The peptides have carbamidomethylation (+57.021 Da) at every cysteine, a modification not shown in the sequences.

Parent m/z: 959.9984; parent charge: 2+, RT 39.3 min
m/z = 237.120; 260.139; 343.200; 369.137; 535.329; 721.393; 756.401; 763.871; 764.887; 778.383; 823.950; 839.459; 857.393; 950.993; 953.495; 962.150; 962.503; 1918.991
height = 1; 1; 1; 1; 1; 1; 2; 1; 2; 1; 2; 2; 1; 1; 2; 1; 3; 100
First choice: RQIEQDSVLEDAAAFVK - 0.60
Fragment annotation: 1918.991 (precursor) | 950.993 (precursor-H2O++) | 721.393 (y7) | 535.329 (y5) | 763.871 (b14++)

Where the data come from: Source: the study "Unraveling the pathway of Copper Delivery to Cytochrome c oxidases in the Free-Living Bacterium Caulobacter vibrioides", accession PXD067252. Species: Caulobacter vibrioides NA1000. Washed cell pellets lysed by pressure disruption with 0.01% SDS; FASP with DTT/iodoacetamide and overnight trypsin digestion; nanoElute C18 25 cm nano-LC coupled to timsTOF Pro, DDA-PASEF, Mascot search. Conditions of this sample: strain: NA1000; material: whole cells. Digestion of the proteins employed trypsin. Acquired on timsTOF Pro.